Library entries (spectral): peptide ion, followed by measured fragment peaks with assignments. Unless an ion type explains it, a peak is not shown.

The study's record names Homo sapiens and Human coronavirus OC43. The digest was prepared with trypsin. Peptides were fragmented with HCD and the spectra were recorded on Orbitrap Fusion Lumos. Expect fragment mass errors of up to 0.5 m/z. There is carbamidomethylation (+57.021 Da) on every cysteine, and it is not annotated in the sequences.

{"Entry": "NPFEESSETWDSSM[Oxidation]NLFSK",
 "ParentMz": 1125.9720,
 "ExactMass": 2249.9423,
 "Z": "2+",
 "msms": [[184.21,220,"a2"],[212.15,482,"b2"],[217.18,393,"y2-17"],[234.18,559,"y2"],[341.10,553,"b3-18"],[342.12,666,"b3-17"],[359.28,1000,"b3"],[360.23,339,"b3 iso1"],[381.25,561,"y3"],[471.20,339,"b4-17"],[488.13,545,"b4"],[608.23,417,"y5"],[617.32,389,"b5"],[687.17,297,"b6-17"],[755.30,262,"y6"],[929.55,252,"y8"],[1004.42,219,"b9-17"],[1044.49,389,"y9"],[1045.47,258,"y9 iso1"],[1230.50,227,"y10"],[1460.59,214,"y12"]]}
Reliability: 99%

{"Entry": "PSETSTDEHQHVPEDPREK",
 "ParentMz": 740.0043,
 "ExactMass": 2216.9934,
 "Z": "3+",
 "msms": [[157.11,61,"a2"],[167.00,36,"b2-18"],[185.16,53,"b2"],[296.24,64,"b3-18"],[529.33,1000,"y4"],[530.31,127,"y4 iso1"],[603.11,50,"b6"],[625.40,345,"b11^2"],[675.03,125,"b12^2"],[686.48,54,"y11^2"],[847.31,57,"b8"],[859.10,35,"y14^2"],[870.46,339,"y7"],[871.48,72,"y7 iso1"],[969.64,46,"y8"],[1017.45,58,"y17^2"],[1106.49,51,"y9"],[1112.61,55,"b10"],[1249.47,51,"b11"],[1348.51,37,"b12"]]}
Reliability: 99%